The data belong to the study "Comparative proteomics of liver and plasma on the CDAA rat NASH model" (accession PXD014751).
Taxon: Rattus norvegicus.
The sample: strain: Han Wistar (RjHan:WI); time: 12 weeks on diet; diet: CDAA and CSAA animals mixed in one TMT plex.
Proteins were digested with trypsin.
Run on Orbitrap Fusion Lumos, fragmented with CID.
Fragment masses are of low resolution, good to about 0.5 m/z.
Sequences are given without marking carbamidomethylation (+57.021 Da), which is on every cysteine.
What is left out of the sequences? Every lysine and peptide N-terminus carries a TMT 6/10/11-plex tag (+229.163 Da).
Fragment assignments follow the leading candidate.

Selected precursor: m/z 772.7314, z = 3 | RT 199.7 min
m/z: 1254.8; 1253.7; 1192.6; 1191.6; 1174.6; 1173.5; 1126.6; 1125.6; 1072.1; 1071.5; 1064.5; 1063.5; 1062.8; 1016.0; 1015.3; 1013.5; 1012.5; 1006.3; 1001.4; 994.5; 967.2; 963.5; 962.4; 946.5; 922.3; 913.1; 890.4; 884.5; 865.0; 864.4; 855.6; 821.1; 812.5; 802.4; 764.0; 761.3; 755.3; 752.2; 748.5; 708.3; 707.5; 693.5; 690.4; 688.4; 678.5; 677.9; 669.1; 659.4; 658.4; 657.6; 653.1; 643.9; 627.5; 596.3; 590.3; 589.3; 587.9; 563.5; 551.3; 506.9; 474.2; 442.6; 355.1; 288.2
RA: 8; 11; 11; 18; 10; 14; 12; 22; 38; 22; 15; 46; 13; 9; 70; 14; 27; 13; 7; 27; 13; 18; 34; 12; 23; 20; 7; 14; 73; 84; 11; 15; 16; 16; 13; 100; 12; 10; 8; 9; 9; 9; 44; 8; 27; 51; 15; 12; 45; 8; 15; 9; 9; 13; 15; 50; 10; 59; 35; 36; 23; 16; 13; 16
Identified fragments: y2 +LR 288.2; y3 +W 474.2; y4 +D 589.3; y5 +V 688.4; y6 +N 802.4; y7 +C 962.4; y8 +T 1063.5; y9 +Q 1191.6; y9^2 596.3; y10^2 +L 653.1; b4 658.4; b6 +PE 884.5; b7 +Q 1012.5; b7^2 506.9; b8 +L 1125.6; b8^2 563.5; b9 +Q 1253.7; b9^2 627.5; b10^2 +T 677.9; b13^2 +CNV 864.4; b14^2 +D 922.3; b15^2 +W 1015.3; b16^2 +L 1071.5; y9-H2O 1173.5; y13-H2O^2 821.1; b10-H2O^2 669.1; b13-H2O^2 855.6; b14-H2O^2 913.1; b16-H2O^2 1062.8; y16^2 or b7-H2O 994.5; y4 13C 590.3; b4 13C 659.4; y7 13C 963.5; b7 13C 1013.5; y8 13C 1064.5; b8 13C 1126.6; y9-H2O 13C 1174.6; y9 13C 1192.6; b9 13C 1254.8
Peptide: VITDPEQLQTCNVDWLR
How sure: 99%
Mods: only the fixed ones | Molecular formula: C98[13C]4H163N26[15N]O32S | Calculated monoisotopic mass: 2315.1783 Da | Intensity explained: 64% | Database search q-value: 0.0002 | Order taken from the database: V1-D4, P5-E6